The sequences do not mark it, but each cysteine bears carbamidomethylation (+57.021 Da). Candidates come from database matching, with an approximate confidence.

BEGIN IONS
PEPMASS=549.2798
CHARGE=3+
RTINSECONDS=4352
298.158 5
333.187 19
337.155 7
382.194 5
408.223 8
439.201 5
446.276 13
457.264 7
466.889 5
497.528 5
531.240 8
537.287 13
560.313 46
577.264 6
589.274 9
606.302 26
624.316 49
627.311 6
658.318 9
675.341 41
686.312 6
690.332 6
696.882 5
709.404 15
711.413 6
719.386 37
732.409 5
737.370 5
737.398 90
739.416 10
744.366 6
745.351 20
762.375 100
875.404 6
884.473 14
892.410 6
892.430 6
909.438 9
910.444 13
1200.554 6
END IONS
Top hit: KGGFFSIFSDNITGR
Match confidence: more likely than not
Alternatives: KGGFFSLFSDNITGR (less likely)
Peaks accounted for (best match):
  333.187 y3
  439.201 internal GFFS
  446.276 y4
  537.287 b5
  560.313 y5
  606.302 b6-H2O
  624.316 b6
  658.318 y6-NH3
  675.341 y6
  709.404 a7
  719.386 b7-H2O
  737.398 b7
  744.366 y7-H2O
  745.351 y7-NH3
  762.375 y7
  884.473 b8
  892.410 y8-NH3
  909.438 y8
  1200.554 b11

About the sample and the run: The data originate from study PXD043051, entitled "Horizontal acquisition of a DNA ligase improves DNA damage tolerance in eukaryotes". The sample is from Adineta vaga. Experimental condition: material: whole animal soluble protein extract. Enzymatic digestion was performed using trypsin. Tandem mass spectra were obtained on timsTOF Pro.